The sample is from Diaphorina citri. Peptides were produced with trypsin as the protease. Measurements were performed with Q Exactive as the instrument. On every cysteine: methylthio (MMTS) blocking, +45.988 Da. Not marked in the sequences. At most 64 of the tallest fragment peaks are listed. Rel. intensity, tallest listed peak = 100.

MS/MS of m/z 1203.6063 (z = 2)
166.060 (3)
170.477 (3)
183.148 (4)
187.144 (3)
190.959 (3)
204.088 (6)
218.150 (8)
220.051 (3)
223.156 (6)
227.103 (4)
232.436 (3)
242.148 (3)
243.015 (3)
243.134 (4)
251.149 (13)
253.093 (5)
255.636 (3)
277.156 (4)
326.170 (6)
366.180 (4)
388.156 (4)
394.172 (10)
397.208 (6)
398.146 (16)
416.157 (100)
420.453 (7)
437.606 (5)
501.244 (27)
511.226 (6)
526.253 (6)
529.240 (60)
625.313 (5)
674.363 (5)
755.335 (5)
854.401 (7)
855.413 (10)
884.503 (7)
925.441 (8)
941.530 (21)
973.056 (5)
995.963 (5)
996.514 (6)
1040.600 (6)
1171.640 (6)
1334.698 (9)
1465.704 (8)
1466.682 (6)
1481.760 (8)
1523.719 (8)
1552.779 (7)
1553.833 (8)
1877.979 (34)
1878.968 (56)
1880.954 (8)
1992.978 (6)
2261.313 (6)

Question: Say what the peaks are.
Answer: 218.150 (y2) | 223.156 (int HL-CO) | 227.103 (int PE) | 243.134 (int IE) | 251.149 (int HL) | 253.093 (int DH) | 326.170 (int PEV) | 366.180 (int DHL) | 388.156 (a3) | 397.208 (int PEVA) | 398.146 (b3-H2O) | 416.157 (b3) | 501.244 (a4) | 511.226 (b4-H2O) | 529.240 (b4) | 674.363 (y6) | 755.335 (b6) | 854.401 (b7) | 884.503 (y8) | 925.441 (b8) | 941.530 (y9) | 995.963 (b17++) | 1040.600 (y10) | 1171.640 (y11) | 1334.698 (y12) | 1481.760 (y13) | 1877.979 (y17) | 1878.968 (y17 isotope)

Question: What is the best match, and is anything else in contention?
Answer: YDHLPEVAFYMVGPIEEVVAK (secure)

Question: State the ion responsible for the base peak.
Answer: The m/z 416.157 peak is b3, meaning the first 3 residues (YDH), charge 1+.

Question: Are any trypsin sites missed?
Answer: Zero.

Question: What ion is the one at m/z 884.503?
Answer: m/z 884.503: y8, the last 8 residues (PIEEVVAK), charge 1+.